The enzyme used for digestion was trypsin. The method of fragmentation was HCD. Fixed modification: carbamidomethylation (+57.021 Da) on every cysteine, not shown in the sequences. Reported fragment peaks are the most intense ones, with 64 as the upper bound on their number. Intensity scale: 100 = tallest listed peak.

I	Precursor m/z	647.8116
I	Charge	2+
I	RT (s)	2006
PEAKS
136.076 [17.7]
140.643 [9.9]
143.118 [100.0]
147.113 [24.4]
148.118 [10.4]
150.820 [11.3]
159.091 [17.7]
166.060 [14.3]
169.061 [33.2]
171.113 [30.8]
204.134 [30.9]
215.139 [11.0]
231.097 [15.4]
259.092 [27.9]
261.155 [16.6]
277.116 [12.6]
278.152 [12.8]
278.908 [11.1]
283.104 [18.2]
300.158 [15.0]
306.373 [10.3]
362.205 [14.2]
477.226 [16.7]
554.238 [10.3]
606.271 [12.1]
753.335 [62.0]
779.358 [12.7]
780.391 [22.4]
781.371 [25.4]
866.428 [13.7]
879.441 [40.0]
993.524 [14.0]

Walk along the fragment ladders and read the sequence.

From precursor m/z 647.8116 and charge 2+, the neutral mass comes to 1293.609 Da.

Take water plus a proton (19.018) as the start and read the y series from the C-terminus:
y1 147.113: +128.095 = K
y2 261.155: +114.042 = N
y3 362.205: +101.050 = T
y4 477.226: +115.021 = D
y5 606.271: +129.045 = E
y6 753.335: +147.064 = F
y7 866.428: +113.093 = L/I
From the last y ion up to MH+: 428.19 = a stretch of undetermined residues

b series, N-terminal residue first, counted from a proton (1.007):
b2 171.113: +170.106 = a gap, perhaps A + V, or G + L/I
b3 300.158: +129.045 = E

b 300.158 plus y 866.428 differs from the neutral mass plus two protons by 129.04 = E

Result: <170.106>EELFEDTNK, incomplete where a mass is shown. L stands for leucine or isoleucine, which have the same mass.

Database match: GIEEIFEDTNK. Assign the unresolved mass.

170.106 = GI (calculated 170.106)
The peptide's calculated mass is 1293.609 Da.

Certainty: very strong, 99%
What each peak is:
y1+: 147.11
y2+: 261.16
y3+: 362.21
y4+: 477.23
y5+: 606.27
y6+: 753.34
y7+: 866.43
b2+: 171.11
b3+: 300.16
y9-NH3++: 554.24
a2+: 143.12
internal EE-CO: 231.10
internal EE: 259.09
internal FE: 277.12